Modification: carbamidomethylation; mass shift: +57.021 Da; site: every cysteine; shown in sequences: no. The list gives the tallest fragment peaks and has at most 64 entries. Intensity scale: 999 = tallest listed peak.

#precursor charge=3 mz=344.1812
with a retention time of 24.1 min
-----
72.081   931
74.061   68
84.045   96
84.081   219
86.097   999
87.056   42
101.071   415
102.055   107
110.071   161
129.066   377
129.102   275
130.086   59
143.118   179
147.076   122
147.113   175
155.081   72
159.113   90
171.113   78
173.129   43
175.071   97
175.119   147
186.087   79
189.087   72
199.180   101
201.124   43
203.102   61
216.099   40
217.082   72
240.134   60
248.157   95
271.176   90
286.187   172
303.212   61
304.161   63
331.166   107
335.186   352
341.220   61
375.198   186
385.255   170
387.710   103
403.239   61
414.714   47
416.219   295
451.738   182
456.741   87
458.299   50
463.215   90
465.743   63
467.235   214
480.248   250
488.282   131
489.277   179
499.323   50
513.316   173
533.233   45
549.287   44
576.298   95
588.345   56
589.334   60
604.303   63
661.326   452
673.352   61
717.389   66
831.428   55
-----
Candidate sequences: {"AGAGLGDGERK": "almost certain"}
PTMs: none; Calculated monoisotopic mass: 1029.5203 Da; Mass error: +1.4 ppm; Share of listed intensity explained: 53%; Backbone bonds with an ion: 9 of 10; Observed mass: 1029.522 Da
Fragment assignments: 86.097 imm(L/I); 661.326 y6; 101.071 a2; 129.066 b2; 416.219 y8++; 129.102 y1-H2O; 480.248 y10++; 84.081 imm(K-NH3); 451.738 y9++; 143.118 int. GL-CO; 489.277 y4; 147.113 y1; 286.187 y2-NH3; 102.055 imm(E); 331.166 y6++; 387.710 y7++; 84.045 imm(E-H2O); 186.087 int. GAG; 171.113 int. GL; 74.061 y1++; 604.303 y5; 303.212 y2; 130.086 y1-NH3; 831.428 y8

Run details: Sample species: Homo sapiens. Fragmentation used: HCD.